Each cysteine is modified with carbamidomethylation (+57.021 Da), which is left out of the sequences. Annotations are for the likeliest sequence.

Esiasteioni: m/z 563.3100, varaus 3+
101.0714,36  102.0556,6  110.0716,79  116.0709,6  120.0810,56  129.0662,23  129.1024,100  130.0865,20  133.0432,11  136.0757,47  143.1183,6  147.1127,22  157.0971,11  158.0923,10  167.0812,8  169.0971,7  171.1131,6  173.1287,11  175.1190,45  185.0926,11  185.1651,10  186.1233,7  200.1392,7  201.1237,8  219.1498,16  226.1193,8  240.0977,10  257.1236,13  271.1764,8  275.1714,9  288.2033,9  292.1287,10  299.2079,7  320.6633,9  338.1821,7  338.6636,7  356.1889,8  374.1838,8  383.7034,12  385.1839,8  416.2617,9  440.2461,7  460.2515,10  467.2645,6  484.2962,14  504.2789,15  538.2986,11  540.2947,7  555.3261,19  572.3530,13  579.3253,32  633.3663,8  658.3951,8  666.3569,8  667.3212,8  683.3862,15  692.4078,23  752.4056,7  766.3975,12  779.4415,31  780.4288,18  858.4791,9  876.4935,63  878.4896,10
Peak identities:
101.0714  immonium Q
136.0757  immonium Y
158.0923  y1-NH3
175.1190  y1
200.1392  b2
257.1236  internal QGA
271.1764  y2-NH3
288.2033  y2
299.2079  b3
385.1839  internal QGAQ
416.2617  y3
467.2645  b5-NH3
538.2986  b6-NH3
555.3261  b6
579.3253  y4
666.3569  b7-NH3
683.3862  b7
692.4078  y5
779.4415  y6
858.4791  y7-H2O
876.4935  y7
Ranking:
  KAVQGAQQ(+0.98)PSLYQIR: high, 90%
  KAVQGAQQPSLYQIR selected as M+1: very low, 5%
A deamidated peptide is hard to tell from a heavier isotope of the unmodified one.
Modifications: deamidation on Q8
Elemental formula: C74H122N22O23
Intensity explained: 39%
Cleavages seen: 11 of 14
Source protein: Protein flightless-1 homolog (FLII, Q13045)
Residues: 1046-1060
Neutral mass: 1686.908 Da

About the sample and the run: Origin (species): Homo sapiens. Recorded for this sample: material: primary fibroblasts; treatment: interleukin 1-beta; extract: cytoplasmic fraction; method: Q Exactive, data-dependent, label-free. For digestion, trypsin was used. The peptide ions were fragmented by HCD.